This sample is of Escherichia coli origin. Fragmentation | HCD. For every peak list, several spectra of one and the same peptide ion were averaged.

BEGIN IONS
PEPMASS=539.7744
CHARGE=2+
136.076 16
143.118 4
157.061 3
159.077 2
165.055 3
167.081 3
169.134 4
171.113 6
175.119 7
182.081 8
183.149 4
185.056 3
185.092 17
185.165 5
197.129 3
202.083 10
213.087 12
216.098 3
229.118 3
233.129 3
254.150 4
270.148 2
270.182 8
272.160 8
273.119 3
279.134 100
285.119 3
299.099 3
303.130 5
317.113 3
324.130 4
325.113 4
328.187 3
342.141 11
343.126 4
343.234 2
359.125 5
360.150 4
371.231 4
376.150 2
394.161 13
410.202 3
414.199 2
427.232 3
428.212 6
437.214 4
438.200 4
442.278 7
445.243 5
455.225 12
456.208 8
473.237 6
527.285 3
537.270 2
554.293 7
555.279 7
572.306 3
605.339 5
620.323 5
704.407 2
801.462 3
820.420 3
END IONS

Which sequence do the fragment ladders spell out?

A neutral mass of 1077.534 Da follows from the precursor at m/z 539.7744 with charge 2+.

The y ladder begins at 19.018 (water plus a proton) and is read from the C-terminus:
y1 182.081: +163.063 = Y
y2 279.134: +97.053 = P
y3 394.161: +115.027 = D
From the final y ion to the full peptide (MH+): 684.38 = a gap of unknown composition

Reading from the N-terminal end, the b series starts at a proton (1.007):
b2 202.083: +201.076 = a gap consistent with N + S
b3 303.130: +101.047 = T
b4 360.150: +57.020 = G
b5 473.237: +113.087 = L/I
b6 572.306: +99.069 = V

The complement of y 394.161 lies 113.08 from b 572.306: L/I

Sequence with mass gaps: [201.076]TGLVLDPY. L is written for L/I.

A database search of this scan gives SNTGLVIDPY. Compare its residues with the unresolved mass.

201.076 = SN (calculated 201.075)
The peptide's calculated mass is 1077.534 Da.

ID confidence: 0.99
Ion assignments: immonium Y = 136.08; internal GL-28 = 143.12; internal TG = 159.08; internal GL = 171.11; y1 = 182.08; b2-17 = 185.06; internal DP-28 = 185.09; b2 = 202.08; internal DP = 213.09; internal NT = 216.10; internal ID = 229.12; internal TGL-18 = 254.15; internal GLV = 270.18; internal TGL = 272.16; internal NTG = 273.12; y2 = 279.13; b3-18 = 285.12; b3 = 303.13; internal VID = 328.19; b4-18 = 342.14; b4-17 = 343.13; b4 = 360.15; internal TGLV = 371.23; y3-18 = 376.15; y3 = 394.16; a5 = 445.24; b5-18 = 455.23; b5-17 = 456.21; b5 = 473.24; b6-18 = 554.29; b6-17 = 555.28; b6 = 572.31